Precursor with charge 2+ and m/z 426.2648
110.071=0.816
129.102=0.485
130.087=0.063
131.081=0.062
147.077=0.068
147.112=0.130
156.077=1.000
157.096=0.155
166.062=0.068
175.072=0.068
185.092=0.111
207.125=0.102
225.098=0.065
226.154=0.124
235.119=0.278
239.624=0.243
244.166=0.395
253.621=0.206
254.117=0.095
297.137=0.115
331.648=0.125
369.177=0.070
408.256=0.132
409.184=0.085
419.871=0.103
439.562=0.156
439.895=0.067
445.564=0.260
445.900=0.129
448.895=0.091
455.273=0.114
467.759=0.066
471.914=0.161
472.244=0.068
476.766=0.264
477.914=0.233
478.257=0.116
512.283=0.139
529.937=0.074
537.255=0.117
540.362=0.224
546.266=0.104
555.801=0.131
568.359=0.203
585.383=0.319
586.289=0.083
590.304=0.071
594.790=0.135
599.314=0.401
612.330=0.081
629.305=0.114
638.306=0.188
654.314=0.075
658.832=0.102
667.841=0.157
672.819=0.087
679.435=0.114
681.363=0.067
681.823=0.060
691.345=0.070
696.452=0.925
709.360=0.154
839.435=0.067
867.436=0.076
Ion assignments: 110.071 imm H; 156.077 y1; 455.273 b4; 540.362 a5; 568.359 b5; 679.435 b6-NH3; 696.452 b6
Call: RLGQIKH (favoured, 65%)
Measured neutral mass: 850.515 Da

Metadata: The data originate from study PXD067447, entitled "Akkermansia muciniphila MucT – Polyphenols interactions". This sample is of Akkermansia muciniphila ATCC BAA-835 origin. Experimental condition: strain: MucT (ATCC BAA-835); material: cells; medium: basal medium; treatment: vehicle control; time: 12 h. The proteins underwent trypsin digestion. Instrument: Orbitrap Exploris 480, HCD.